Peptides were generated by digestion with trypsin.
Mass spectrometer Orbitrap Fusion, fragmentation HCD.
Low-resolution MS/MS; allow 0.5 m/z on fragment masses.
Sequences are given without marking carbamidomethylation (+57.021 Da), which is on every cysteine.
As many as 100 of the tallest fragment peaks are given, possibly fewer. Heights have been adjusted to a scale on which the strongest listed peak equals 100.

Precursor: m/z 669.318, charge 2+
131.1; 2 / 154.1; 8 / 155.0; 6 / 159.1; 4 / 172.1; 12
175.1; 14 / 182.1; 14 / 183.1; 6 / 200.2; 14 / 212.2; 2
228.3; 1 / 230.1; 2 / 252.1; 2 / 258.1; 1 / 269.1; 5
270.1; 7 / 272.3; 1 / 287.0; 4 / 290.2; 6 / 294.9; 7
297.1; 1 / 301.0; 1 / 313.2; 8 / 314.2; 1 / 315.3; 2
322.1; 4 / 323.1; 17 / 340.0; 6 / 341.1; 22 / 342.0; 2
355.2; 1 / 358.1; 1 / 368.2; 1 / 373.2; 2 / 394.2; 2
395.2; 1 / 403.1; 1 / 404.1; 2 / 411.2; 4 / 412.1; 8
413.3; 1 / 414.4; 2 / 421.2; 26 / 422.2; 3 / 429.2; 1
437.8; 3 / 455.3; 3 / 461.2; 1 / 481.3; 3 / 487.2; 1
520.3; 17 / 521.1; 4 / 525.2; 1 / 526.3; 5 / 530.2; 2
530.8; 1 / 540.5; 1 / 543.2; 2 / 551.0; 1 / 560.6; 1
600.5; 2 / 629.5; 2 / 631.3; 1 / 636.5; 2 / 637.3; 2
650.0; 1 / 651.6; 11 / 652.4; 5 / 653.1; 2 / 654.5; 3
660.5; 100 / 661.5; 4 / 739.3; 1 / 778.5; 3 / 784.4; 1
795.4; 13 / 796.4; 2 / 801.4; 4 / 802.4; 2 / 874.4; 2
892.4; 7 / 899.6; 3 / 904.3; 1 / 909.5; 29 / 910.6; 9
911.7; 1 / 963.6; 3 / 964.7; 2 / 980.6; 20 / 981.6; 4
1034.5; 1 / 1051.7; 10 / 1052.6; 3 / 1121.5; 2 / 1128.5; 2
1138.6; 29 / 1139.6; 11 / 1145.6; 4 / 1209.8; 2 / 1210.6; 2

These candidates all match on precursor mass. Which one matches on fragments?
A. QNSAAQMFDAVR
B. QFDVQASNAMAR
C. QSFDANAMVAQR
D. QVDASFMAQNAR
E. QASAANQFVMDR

E, which is QASAANQFVMDR.

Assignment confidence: 0.99
Peak labels: 175.1 (y1 +R); 290.2 (y2 +D); 421.2 (y3 +M); 520.3 (y4 +V); 795.4 (y6 +QF); 909.5 (y7 +N); 455.3 (y7^2); 980.6 (y8 +A); 1051.7 (y9 +A); 1138.6 (y10 +S); 200.2 (b2 +QA); 287.0 (b3 +S); 778.5 (y6-NH3); 892.4 (y7-NH3); 182.1 (b2-H2O); 269.1 (b3-H2O); 270.1 (b3-NH3); 341.1 (b4-NH3); 411.2 (b5-H2O); 412.1 (b5-NH3); 801.4 (b8-NH3); 1145.6 (b11-H2O); 172.1 (a2); 660.5 (prec-H2O^2); 413.3 (b5-NH3+i); 422.2 (y3+i); 521.1 (y4+i); 796.4 (y6+i); 802.4 (b8-NH3+i); 910.6 (y7+i); 981.6 (y8+i); 1052.6 (y9+i); 1139.6 (y10+i)